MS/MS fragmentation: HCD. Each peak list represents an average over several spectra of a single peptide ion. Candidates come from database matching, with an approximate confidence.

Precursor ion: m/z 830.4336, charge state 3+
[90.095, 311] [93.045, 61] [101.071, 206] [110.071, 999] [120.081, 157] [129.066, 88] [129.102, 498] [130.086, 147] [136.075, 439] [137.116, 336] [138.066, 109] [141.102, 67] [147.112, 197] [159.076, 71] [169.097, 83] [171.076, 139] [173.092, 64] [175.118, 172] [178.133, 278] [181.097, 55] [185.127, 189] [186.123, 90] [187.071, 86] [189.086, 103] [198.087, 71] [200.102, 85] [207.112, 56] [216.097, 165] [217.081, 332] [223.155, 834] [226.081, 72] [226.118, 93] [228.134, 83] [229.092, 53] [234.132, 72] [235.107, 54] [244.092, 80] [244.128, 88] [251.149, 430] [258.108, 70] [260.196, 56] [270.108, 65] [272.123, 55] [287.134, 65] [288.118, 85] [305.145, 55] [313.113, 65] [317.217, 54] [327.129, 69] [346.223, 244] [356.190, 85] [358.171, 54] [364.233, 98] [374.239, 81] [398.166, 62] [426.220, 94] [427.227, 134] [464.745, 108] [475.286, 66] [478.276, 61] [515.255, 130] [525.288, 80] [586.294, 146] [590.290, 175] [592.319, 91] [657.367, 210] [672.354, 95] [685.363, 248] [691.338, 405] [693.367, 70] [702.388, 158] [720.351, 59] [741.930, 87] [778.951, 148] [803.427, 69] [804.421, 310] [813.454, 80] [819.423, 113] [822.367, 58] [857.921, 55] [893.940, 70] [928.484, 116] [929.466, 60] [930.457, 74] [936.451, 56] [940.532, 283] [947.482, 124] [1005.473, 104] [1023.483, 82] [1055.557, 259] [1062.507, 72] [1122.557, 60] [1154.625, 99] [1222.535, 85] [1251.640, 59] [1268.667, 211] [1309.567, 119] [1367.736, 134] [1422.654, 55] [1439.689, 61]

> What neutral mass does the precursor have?
2488.279 Da, from (m/z − 1.00728) × 3.

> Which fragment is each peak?
110.07 -> immonium H | 223.16 -> a2 | 136.08 -> immonium Y | 251.15 -> b2 | 691.34 -> y6 | 804.42 -> y7 | 940.53 -> y8 | 1055.56 -> y9 | 346.22 -> b3-H2O | 1268.67 -> y11 | 101.07 -> immonium Q | 185.13 -> y1 | 590.29 -> y5 | 216.10 -> internal-NT | 427.23 -> y4 | 1367.74 -> y12 | 1005.47 -> b9-H2O | 1154.63 -> y10 | 364.23 -> b3 | 592.32 -> b5 | 129.07 -> internal-AG | 356.19 -> y3 | 228.13 -> internal-IN | 1023.48 -> b9 | 244.09 -> internal-QD | 198.09 -> internal-NT-H2O | 693.37 -> b6 | 287.13 -> y5-NH3(2+) | 478.28 -> b4 | 1122.56 -> b10 | 1251.64 -> y11-NH3 | 207.11 -> internal-YA-CO | 936.45 -> b8 | 235.11 -> internal-YA | 229.09 -> internal-NN

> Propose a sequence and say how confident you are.
HIINNTQDSVVNVDK[+8.0142]LTYAGNR[+10.0083]
ID confidence: secure

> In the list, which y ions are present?
y1, y3, y4, y5, y6, y7, y8, y9, y10, y11 and y12.

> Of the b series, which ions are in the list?
b2, b3, b4, b5, b6, b8, b9 and b10.

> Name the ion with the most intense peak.
The ion observed at m/z 110.071 is immonium H. It represents the immonium ion of histidine.